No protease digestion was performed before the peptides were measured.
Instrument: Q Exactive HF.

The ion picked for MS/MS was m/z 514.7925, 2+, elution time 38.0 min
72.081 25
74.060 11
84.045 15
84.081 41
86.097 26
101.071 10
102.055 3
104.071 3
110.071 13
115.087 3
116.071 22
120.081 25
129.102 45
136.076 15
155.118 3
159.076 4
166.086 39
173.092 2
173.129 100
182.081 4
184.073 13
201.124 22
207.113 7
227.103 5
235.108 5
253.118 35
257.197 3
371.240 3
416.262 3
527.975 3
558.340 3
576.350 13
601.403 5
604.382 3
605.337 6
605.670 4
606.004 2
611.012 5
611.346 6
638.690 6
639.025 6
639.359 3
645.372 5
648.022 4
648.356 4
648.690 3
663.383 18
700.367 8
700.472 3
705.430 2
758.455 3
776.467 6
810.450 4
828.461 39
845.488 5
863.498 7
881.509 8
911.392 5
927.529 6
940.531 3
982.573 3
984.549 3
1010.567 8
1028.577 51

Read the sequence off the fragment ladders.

The neutral mass of the precursor (m/z 514.7925, 2+) is 1027.570 Da.

From a start of water plus a proton (19.018), the y ions read from the C-terminal end:
y1 166.086: +147.068 = F
y2 253.118: +87.032 = S
y? 700.367: +447.249 = an unread stretch
y? 828.461: +128.094 = K
y? 927.529: +99.068 = V
Between the last y ion and the whole peptide (MH+): 101.05 = T

With a proton (1.007) as the starting point, the b ladder from the N-terminus reads:
b2 201.124: +200.117 = maybe L/I + S, or T + V; order not shown
b? 604.382: +403.258 = an unread stretch
b? 705.430: +101.048 = T
b? 776.467: +71.037 = A
b? 863.498: +87.031 = S
From the last b ion to the whole peptide (MH+, less water): 147.07 = F

From b 604.382, y 700.367 and the neutral mass: 275.16 = maybe F + K; order not shown

Partial sequence: TVK<gap 275.16>TASF.

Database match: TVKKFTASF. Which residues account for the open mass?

Gap 275.16 -> KF (275.163)
The whole peptide comes to 1027.570 Da, against 1027.570 measured.

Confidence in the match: secure, 99%
Peak labels: 166.086 y1, 253.118 y2, 700.367 y6, 828.461 y7, 927.529 y8, 201.124 b2, 604.382 b5, 705.430 b6, 776.467 b7, 863.498 b8, 235.108 y2-H2O, 810.450 y7-H2O, 758.455 b7-H2O, 845.488 b8-H2O, 74.060 a1, 173.129 a2, 1028.577 prec, 159.076 int AS, 173.092 int TA, 257.197 int KK, 72.081 imm(V), 84.081 imm(K-NH3), 120.081 imm(F)